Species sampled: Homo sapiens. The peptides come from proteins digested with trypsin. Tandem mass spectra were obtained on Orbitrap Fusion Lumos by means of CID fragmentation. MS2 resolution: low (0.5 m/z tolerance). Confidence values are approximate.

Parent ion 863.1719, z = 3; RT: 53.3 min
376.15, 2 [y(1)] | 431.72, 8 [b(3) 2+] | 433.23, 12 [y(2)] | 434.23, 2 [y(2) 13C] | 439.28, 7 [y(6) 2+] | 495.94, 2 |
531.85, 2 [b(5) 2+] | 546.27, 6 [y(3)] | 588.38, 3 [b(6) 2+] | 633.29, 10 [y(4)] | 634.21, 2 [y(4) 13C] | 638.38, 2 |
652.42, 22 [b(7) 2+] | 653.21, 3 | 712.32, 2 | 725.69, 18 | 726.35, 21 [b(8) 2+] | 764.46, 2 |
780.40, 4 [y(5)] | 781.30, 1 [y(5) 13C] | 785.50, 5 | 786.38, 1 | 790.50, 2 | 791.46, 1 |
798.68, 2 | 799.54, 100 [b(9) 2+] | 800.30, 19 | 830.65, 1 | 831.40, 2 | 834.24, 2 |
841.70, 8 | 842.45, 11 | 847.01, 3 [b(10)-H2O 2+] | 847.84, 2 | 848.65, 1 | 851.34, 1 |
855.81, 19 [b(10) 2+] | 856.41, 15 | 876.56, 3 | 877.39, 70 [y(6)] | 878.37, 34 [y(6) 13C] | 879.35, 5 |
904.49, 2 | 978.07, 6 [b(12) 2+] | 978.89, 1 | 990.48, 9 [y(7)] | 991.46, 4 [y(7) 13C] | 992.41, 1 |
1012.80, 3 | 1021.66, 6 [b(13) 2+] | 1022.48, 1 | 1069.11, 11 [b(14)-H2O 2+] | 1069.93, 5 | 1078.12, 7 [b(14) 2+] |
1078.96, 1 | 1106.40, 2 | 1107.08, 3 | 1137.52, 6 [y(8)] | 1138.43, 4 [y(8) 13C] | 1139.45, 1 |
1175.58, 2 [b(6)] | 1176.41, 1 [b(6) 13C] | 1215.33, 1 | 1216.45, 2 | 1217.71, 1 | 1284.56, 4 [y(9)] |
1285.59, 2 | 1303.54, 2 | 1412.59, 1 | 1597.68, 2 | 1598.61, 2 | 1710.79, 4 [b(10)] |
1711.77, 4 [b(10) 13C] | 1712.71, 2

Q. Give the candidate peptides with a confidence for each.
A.
1. (+229.16)-K(+229.16)C(+57.02)DISLQFFLPFSLGK(+229.16) - 0.99

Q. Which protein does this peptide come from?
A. X-ray repair cross-complementing protein 5 (XRCC5, P13010), residues 156 to 171.

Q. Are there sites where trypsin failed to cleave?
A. Missed cleavage count: 1; located after K1.

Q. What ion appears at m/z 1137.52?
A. Peak m/z 1137.52 -> y(8): the last 8 residues (FLPFSLGK), charge 1+.

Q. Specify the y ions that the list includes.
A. y1, y2, y3, y4, y5, y6, y7, y8 and y9.